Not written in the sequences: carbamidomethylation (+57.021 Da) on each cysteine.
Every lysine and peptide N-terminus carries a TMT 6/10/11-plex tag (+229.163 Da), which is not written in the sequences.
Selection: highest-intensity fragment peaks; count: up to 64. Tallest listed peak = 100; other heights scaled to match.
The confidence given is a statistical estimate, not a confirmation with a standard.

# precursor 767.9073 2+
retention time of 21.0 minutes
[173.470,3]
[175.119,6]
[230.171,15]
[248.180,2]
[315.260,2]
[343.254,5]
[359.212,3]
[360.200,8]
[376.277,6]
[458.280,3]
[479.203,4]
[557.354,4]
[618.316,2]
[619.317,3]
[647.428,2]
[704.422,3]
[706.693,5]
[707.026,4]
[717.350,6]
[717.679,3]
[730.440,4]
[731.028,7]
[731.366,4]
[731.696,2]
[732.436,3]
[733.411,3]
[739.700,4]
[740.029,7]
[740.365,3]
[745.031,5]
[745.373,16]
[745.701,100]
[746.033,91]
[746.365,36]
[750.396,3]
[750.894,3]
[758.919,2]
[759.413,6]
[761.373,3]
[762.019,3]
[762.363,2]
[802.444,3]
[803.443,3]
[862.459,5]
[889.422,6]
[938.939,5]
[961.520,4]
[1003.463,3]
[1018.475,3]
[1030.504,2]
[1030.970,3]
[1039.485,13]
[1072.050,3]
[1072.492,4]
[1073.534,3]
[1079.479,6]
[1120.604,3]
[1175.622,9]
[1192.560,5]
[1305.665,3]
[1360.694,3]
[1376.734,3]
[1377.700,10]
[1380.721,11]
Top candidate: LLGM[Dioxidation]GEVVDANR - uncertain
Precursor neutral mass: 1533.800 Da
Peak labels: y1 = 175.12, y3 = 360.20, y10 = 1079.48, y11 = 1192.56, b1 = 343.25, b5 = 733.41, b6 = 862.46, b7 = 961.52, b9 = 1175.62, b11 = 1360.69, a1 = 315.26, cleaved tag = 230.17

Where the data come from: The sample was taken from Chlamydomonas reinhardtii. Recorded for this sample: material: extracellular vesicles from culture medium. Digestion of the proteins employed trypsin. Which instrument and fragmentation? Orbitrap Fusion and HCD.